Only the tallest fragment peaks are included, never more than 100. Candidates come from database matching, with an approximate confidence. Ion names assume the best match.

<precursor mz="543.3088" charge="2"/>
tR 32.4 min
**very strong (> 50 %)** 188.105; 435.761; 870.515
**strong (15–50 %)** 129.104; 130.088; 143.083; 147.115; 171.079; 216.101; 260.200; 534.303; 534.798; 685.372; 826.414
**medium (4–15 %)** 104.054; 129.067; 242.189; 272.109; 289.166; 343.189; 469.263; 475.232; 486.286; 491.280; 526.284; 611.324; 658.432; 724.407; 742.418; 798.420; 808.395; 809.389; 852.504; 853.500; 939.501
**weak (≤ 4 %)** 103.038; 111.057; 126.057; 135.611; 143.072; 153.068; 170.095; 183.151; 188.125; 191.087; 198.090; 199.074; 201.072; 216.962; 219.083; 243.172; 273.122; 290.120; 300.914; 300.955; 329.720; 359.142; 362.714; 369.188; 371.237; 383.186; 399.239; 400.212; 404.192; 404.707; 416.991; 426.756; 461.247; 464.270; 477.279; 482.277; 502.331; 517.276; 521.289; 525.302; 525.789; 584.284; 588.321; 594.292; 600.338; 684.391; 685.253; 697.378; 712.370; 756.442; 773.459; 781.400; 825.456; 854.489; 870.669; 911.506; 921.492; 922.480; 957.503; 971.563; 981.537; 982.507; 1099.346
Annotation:
  147.115 y1+
  260.200 y2+
  502.331 y4+
  658.432 y5+
  329.720 y5++
  773.459 y6+
  870.515 y7+
  435.761 y7++
  971.563 y8+
  486.286 y8++
  216.101 b2+
  584.284 b5+
  697.378 b6+
  826.414 b7+
  939.501 b8+
  129.104 y1-H2O+
  130.088 y1-NH3+
  242.189 y2-H2O+
  243.172 y2-NH3+
  371.237 y3-H2O+
  852.504 y7-H2O+
  426.756 y7-H2O++
  477.279 y8-H2O++
  198.090 b2-H2O+
  199.074 b2-NH3+
  809.389 b7-NH3+
  404.707 b7-H2O++
  921.492 b8-H2O+
  922.480 b8-NH3+
  461.247 b8-H2O++
  188.105 a2+
  798.420 a7+
  911.506 a8+
  534.303 precursor-H2O++
  534.798 precursor-NH3++
  399.239 int RLE
  482.277 int PDRL
  611.324 int PDRLE
  724.407 int PDRLEL
Putative peptide: NTPDRLELK [almost certain, 99%]
Modifications: none
Monoisotopic mass: 1084.5877 Da
From protein: Large ribosomal subunit protein bL33 (rpmG, A0AB35FXF1)
Protein positions: 25-33
Taxon: Leuconostoc gelidum
Neutral mass: 1084.603 Da
Order not shown by the fragments: none

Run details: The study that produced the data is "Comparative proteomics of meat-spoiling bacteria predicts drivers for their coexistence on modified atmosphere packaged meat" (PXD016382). Experimental condition: material: bacterial cells; medium: meat simulation medium; time: exponential growth phase. Peptides were generated by digestion with trypsin. The instrument in this experiment was Q Exactive HF-X; ions were fragmented by HCD.